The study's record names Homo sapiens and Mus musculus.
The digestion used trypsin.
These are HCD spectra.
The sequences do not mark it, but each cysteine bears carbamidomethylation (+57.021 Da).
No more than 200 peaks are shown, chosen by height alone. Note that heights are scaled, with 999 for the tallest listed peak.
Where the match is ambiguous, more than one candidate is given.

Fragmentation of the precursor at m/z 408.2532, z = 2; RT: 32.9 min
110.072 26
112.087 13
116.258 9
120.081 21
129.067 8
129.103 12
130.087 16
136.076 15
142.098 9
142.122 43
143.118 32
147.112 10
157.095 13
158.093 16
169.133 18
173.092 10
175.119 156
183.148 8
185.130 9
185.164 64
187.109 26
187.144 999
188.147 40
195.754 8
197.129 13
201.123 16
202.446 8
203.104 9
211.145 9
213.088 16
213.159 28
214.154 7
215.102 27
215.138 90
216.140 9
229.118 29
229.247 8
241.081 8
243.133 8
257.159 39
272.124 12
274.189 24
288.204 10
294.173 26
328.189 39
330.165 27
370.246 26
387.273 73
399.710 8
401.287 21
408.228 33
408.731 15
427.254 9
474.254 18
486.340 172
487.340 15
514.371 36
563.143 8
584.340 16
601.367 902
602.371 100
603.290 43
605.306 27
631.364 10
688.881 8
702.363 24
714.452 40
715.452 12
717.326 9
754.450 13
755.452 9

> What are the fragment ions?
175.119 [y1 +R], 274.189 [y2 +V], 387.273 [y3 +I], 486.340 [y4 +V], 601.367 [y5 +D], 714.452 [y6 +I], 215.138 [b2 +TI], 330.165 [b3 +D], 158.093 [y1-NH3], 257.159 [y2-NH3], 370.246 [y3-NH3], 584.340 [y5-NH3], 197.129 [b2-H2O], 187.144 [a2], 185.164 [internal VI-CO], 187.109 [internal DV-CO], 201.123 [internal ID-CO], 213.159 [internal VI], 215.102 [internal DV], 229.118 [internal ID], 328.189 [internal IDV], 427.254 [internal DVIV], 112.087 [immonium R-NH3], 188.147 [a2 M+1], 216.140 [b2 M+1], 487.340 [y4 M+1], 602.371 [y5 M+1], 715.452 [y6 M+1]

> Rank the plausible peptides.
TIDVIVR [high, 99%]

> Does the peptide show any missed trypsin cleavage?
The peptide contains none.

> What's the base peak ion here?
Ion a2 is the peak at m/z 187.144: the first 2 residues (TI), charge 1+, minus CO.

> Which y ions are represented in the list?
y1, y2, y3, y4, y5 and y6.